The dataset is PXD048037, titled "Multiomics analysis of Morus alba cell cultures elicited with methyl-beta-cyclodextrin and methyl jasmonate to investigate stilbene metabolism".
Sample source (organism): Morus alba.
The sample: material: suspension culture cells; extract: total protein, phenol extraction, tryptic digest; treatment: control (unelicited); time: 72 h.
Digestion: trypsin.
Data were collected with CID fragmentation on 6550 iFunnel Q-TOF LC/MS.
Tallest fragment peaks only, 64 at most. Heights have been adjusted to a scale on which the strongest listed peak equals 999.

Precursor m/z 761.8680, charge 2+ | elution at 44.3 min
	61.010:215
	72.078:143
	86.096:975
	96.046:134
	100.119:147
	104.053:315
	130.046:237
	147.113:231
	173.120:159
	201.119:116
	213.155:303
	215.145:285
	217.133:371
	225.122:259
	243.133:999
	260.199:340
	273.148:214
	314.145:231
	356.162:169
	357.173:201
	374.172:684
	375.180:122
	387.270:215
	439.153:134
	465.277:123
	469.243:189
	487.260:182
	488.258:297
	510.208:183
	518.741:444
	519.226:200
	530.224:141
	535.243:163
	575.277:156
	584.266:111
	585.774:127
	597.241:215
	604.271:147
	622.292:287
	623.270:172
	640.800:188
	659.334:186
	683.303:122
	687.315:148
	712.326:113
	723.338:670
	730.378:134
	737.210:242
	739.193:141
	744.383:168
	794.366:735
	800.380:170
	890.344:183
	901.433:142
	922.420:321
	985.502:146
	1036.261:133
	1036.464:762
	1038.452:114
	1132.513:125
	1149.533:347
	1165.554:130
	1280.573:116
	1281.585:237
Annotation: 86.096 [immonium L/I], 104.053 [immonium M], 147.113 [y1+], 225.122 [b2-H2O+], 243.133 [b2+], 260.199 [y2+], 314.145 [internal-NQA], 356.162 [b3-H2O+], 374.172 [b3+], 469.243 [b4-H2O+], 487.260 [b4+], 518.741 [y9++], 575.277 [y10++], 584.266 [b5-NH3+], 604.271 [y5-H2O+], 622.292 [y5+], 640.800 [y11++], 712.326 [b6-NH3+], 723.338 [y6+], 794.366 [y7+], 901.433 [b8+], 922.420 [y8+], 1036.464 [y9+], 1132.513 [y10-NH3+], 1280.573 [y11+]
Sequence: EIMINQATSC(cam)DLK (confident)
Formula: C62H107N17O23S2
Theoretical neutral mass: 1521.7167 Da
Precursor error: +3.1 ppm
Matched intensity: 55%
Bond coverage: 9 of 12
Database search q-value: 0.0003
Neutral mass: 1521.721 Da
Stretches of unproven order: E1-I2, S9-D11